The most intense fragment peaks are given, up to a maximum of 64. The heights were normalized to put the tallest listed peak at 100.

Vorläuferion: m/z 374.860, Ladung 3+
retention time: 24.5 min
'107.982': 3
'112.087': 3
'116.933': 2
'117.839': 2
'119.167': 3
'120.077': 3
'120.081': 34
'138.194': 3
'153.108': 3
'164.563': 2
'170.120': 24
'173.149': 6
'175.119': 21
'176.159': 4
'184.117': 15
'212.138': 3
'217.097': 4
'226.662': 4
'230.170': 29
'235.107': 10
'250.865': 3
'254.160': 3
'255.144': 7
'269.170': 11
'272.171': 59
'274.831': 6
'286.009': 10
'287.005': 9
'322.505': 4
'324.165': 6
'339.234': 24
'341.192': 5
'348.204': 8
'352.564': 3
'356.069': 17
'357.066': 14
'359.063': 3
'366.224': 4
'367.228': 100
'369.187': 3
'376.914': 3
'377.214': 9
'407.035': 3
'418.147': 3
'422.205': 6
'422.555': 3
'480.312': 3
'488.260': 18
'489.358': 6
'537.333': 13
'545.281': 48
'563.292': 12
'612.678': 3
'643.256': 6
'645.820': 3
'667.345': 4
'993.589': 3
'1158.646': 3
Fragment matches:
112.087	imm. R-NH3
120.081	imm. F
175.119	y1
184.117	b1++
230.170	tag ion
254.160	y2-H2O
255.144	y2-NH3
269.170	b3++
272.171	y2
339.234	a1
341.192	y3-H3PO4
367.228	b1
369.187	parent-NH3+++
377.214	b5-H3PO4++
480.312	b2
488.260	y4-H3PO4
537.333	b3
545.281	y5-H3PO4
643.256	y5
Possible sequences:
1) [+229.1629]-HIGFS[+79.9663]PR (confidence 0.99)
Modifications: a TMT 6/10/11-plex tag on the N-terminus and phosphorylation on S5
Formula: C45[13C]4H77N13[15N]O14P
Explained intensity: 66%
Backbone bonds with an ion: 5 of 6
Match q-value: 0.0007
From protein: DDB1- and CUL4-associated factor 5 (dcaf5, Q08BZ1)
Protein's organism: Danio rerio
Order not shown by the fragments: F4-S5

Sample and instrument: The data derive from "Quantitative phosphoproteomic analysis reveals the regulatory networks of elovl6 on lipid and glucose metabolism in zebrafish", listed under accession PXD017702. The sample material stems from Danio rerio. Experimental condition: material: liver; extract: IMAC phosphopeptide enrichment; tmt mix: wild type and elovl6 knockout livers. The proteins were cleaved with trypsin. Acquired on Q Exactive Plus with HCD.